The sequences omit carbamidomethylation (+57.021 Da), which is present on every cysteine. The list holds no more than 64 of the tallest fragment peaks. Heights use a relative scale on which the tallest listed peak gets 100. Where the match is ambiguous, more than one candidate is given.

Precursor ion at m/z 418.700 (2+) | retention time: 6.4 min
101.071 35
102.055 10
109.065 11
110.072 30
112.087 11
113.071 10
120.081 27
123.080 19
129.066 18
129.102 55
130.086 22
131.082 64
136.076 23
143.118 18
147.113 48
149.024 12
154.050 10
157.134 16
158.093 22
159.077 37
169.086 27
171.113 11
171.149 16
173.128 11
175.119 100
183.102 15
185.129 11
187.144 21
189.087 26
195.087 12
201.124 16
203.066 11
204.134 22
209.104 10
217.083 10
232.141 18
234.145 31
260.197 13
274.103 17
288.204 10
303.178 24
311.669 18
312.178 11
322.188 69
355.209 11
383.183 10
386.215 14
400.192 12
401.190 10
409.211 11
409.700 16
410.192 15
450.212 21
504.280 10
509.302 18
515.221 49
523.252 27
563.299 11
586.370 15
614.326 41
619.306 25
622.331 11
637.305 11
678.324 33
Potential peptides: {"SADIQM(+15.99)R": "95%"}
Modified residues: oxidation on M6
Bond coverage: 4 of 6
Measured neutral mass: 835.385 Da
Peak annotations:
mz,ion
101.071,imm Q
112.087,imm R-NH3
131.082,a2
158.093,y1-NH3
159.077,b2
175.119,y1
274.103,b3
386.215,y3-CH4SO
410.192,p-NH3++
450.212,y3
563.299,y4
614.326,y5-CH4SO
678.324,y5

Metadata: Enzyme: trypsin. The measurements used Orbitrap Exploris 480 as the mass spectrometer and HCD for fragmentation.